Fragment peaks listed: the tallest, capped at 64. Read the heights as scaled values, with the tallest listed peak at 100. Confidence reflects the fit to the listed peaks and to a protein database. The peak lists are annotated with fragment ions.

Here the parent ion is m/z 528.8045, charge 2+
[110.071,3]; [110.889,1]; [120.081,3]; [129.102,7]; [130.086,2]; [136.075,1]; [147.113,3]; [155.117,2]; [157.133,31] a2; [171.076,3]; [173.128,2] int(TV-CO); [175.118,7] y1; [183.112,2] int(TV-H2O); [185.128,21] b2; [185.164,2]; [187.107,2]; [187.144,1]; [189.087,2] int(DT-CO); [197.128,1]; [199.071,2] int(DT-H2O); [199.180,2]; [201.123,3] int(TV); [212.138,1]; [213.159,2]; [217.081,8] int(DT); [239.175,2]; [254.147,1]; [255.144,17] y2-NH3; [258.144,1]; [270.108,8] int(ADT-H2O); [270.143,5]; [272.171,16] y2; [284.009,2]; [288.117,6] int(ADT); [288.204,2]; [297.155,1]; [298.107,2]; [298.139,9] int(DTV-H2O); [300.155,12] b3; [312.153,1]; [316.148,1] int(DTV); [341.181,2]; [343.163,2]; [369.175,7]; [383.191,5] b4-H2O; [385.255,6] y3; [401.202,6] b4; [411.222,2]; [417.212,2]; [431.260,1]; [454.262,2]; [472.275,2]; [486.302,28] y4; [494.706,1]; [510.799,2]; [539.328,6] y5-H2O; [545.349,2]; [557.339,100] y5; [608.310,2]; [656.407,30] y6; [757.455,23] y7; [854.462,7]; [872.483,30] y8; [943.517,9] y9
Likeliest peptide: LADTVATLPR (confidence 0.99)
Elemental formula: C46H81N13O15
Theoretical neutral mass: 1055.5975 Da
Mass error: -2.9 ppm
Bond coverage: 9 of 9
Neutral mass: 1055.594 Da
Residues whose order the peaks leave open: none

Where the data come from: Biological source: Homo sapiens. Spectra were acquired by HCD fragmentation.